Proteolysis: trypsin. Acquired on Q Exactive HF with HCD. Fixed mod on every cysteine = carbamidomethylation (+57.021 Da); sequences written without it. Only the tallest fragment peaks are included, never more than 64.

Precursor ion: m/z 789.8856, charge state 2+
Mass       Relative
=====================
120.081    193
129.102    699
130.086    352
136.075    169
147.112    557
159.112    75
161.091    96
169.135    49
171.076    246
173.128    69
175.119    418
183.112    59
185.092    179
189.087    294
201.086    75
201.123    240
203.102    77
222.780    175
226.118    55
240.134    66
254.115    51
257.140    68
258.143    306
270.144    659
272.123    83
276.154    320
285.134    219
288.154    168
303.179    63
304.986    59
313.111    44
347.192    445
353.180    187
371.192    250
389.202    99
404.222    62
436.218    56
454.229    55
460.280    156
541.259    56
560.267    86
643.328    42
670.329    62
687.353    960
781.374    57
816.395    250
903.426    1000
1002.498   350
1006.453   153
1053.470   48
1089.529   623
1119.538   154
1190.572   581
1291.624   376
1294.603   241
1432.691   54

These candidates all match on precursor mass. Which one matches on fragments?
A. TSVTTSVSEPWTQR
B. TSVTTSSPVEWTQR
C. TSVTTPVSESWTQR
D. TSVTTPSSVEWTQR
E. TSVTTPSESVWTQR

Which one? A, TSVTTSVSEPWTQR.

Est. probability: 99%
Explained peaks: 175.12 y1+, 303.18 y2+, 404.22 y3+, 687.35 y5+, 816.40 y6+, 903.43 y7+, 1002.50 y8+, 1089.53 y9+, 1190.57 y10+, 1291.62 y11+, 189.09 b2+, 288.15 b3+, 389.20 b4+, 670.33 y5-NH3+, 171.08 b2-H2O+, 270.14 b3-H2O+, 371.19 b4-H2O+, 161.09 a2+, 781.37 parent-NH3++, 173.13 int VT-CO, 183.11 int VT-H2O, 185.09 int TT-H2O, 201.12 int VT, 203.10 int TT